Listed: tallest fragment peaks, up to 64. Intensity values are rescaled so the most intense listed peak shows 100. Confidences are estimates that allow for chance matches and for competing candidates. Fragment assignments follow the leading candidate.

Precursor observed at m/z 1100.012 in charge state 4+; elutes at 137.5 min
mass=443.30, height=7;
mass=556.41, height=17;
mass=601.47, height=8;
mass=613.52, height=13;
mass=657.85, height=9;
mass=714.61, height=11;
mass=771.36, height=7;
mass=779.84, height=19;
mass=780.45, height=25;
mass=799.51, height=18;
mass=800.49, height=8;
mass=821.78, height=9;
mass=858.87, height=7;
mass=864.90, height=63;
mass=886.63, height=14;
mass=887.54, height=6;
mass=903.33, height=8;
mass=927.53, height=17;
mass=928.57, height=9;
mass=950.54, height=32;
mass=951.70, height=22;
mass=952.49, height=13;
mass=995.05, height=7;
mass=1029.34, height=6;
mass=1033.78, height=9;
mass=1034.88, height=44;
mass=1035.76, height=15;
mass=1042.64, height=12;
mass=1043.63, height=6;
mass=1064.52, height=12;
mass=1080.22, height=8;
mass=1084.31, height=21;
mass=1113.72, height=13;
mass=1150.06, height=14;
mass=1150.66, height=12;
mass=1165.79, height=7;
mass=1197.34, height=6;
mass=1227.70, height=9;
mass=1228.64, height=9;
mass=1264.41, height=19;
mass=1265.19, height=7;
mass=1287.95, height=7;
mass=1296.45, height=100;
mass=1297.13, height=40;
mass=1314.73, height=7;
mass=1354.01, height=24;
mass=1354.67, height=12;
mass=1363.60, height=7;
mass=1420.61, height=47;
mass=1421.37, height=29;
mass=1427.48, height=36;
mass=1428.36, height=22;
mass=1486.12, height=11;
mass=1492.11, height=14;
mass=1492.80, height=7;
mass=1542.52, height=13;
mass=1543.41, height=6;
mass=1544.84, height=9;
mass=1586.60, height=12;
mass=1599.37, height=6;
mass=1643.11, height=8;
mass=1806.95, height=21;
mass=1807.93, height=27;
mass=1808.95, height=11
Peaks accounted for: b2 443.30, b3 556.41, y11^2 601.47, b4 613.52, y13^2 714.61, y14^2 779.84, b5 799.51, b5 iso1 800.49, y24^3 864.90, b6 927.53, b6 iso1 928.57, y9 950.54, y9 iso1 951.70, y27^3 995.05, y19^2 1034.88, b7 1042.64, b7 iso1 1043.63, y10 1064.52, b8 1113.72, b29^3 1150.06, b19^2 1165.79, y22^2 1197.34, b9 1227.70, b9 iso1 1228.64, y24^2 1296.45, b10 1314.73, y25^2 or b23-H2O^2 1354.01, b24^2 1420.61, y13 or y26^2 1427.48, b25^2 1486.12, y27^2 1492.11, y28^2 1542.52, b12 1544.84, y30^2 1643.11, b14 1806.95, b14 iso1 1807.93
Shortlist:
- (tmt)-NVLGWQDANSTEFDPTTSHPVVVDMPEHNPGQM(ox)GGTMR (confidence 65%)
- (tmt)-NVLGWQDANSTEFDPTTSHPVVVDMPEHNPGQMGGTM(ox)R (confidence 30%)
Positional isomers that this scan does not fully resolve.
Protein: CTP synthase 1 (CTPS1, P17812)
Residues: 412-449

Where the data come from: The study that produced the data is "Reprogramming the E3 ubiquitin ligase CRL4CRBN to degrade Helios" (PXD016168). Taxon: Homo sapiens. Conditions of this sample: run type: fraction series; strain: Jurkat; material: cells; health: T-cell acute lymphoblastic leukemia cell line; time: 4 hours; tmt channels: vehicle (DMSO) x3, ALV1 1 µM, ALV2 1 µM; fraction: 16. The protease here was trypsin. Spectra from Orbitrap Fusion Lumos, fragmentation method CID. The fragment scans are low resolution (about ±0.5 m/z).